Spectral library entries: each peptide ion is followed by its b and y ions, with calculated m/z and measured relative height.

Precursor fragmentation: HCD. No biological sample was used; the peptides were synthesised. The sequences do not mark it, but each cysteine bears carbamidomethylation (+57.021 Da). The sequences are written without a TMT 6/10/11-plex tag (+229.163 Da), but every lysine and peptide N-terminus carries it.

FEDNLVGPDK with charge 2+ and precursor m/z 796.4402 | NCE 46
  376.276(49) (y1)
  377.239(29) (b1)
  491.303(3) (y2)
  506.281(25) (b2)
  588.355(10) (y3)
  621.308(100) (b3)
  645.377(22) (y4)
  735.351(60) (b4)
  744.445(5) (y5)
  848.435(10) (b5)
  947.504(1) (b6)

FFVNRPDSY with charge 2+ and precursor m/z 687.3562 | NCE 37
  182.081(6) (y1)
  269.113(7) (y2)
  377.239(30) (b1)
  447.263(24) (b5^2+)
  481.193(16) (y4)
  495.790(2) (b6^2+)
  524.307(46) (b2)
  553.303(100) (b7^2+)
  596.819(7) (b8^2+)
  623.375(34) (b3)
  637.294(5) (y5)
  737.418(23) (b4)
  751.337(7) (y6)
  850.405(9) (y7)
  893.519(2) (b5)
  997.474(22) (y8)

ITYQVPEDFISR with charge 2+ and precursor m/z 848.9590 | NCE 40
  175.119(40) (y1)
  262.151(11) (y2)
  343.254(66) (b1)
  375.235(5) (y3)
  444.302(37) (b2)
  522.303(100) (y4)
  607.365(30) (b3)
  637.330(19) (y5)
  735.424(75) (b4)
  766.373(2) (y6)
  834.492(31) (b5)
  863.426(30) (y7)
  962.494(10) (y8)
  1060.588(1) (b7)
  1090.553(5) (y9)
  1175.615(8) (b8)
  1253.616(8) (y10)
  1322.683(1) (b9)
  1354.664(15) (y11)

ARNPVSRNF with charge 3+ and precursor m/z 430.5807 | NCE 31
  166.086(10) (y1)
  229.158(53) (b2^2+)
  280.129(4) (y2)
  286.179(49) (b3^2+)
  301.207(7) (b1)
  334.706(3) (b4^2+)
  360.195(19) (y6^2+)
  384.240(23) (b5^2+)
  427.756(21) (b6^2+)
  457.308(10) (b2)
  495.267(3) (y8^2+)
  505.806(8) (b7^2+)
  523.262(100) (y4)
  562.828(1) (b8^2+)
  571.351(3) (b3)
  622.331(30) (y5)
  719.383(82) (y6)
  833.426(18) (y7)

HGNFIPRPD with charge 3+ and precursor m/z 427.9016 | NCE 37
  184.118(17) (b1^2+)
  212.629(6) (b2^2+)
  231.098(16) (y2)
  242.629(3) (y4^2+)
  269.650(45) (b3^2+)
  343.185(7) (b4^2+)
  367.229(13) (b1)
  387.199(5) (y3)
  424.251(12) (b2)
  484.251(100) (y4)
  538.294(52) (b3)
  597.336(7) (y5)
  685.362(16) (b4)
  744.404(4) (y6)